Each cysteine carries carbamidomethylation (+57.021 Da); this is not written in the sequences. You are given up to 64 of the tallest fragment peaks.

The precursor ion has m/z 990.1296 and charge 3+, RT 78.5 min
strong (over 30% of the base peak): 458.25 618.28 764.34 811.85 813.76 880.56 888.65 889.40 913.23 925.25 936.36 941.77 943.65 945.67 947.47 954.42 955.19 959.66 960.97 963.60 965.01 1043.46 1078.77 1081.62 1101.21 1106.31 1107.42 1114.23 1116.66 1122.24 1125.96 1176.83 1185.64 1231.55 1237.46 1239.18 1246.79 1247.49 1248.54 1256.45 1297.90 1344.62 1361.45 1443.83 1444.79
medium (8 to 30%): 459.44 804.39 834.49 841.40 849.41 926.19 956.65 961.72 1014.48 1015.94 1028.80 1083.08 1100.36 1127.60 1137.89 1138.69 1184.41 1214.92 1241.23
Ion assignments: 458.25 is y4 | 618.28 is y5 | 1081.62 is y9 | 1231.55 is b12 | 1344.62 is b13 | 1443.83 is b14 | 880.56 is b17^2 | 1125.96 is b21^2 | 1256.45 is b23^2 | 1361.45 is b25^2 | 849.41 is y7-NH3 | 1100.36 is b11-H2O | 804.39 is y14-NH3^2 or y14-H2O^2 | 459.44 is y4 iso1 | 1444.79 is b14 iso1
Match: EADGTEGVDEDIIVTQSQTNFTCPITK (90%)
Calculated mass: 2967.3655 Da
Share of listed intensity explained: 28%
Cleavages seen: 9 of 26
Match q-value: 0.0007
Protein match: E3 SUMO-protein ligase NSE2 (NSMCE2, Q96MF7)
Residues: 147-173
Taxon: Homo sapiens

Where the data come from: Material from Homo sapiens was analysed. The sample: strain: 38HK (HPV38 E6/E7-transformed keratinocytes); material: nuclear protein extract; extract: tandem affinity purification (IgG then calmodulin). Cleaved with trypsin. Fragmentation was carried out by CID, with LTQ Orbitrap Elite as the instrument. Fragment masses are of low resolution, good to about 0.5 m/z.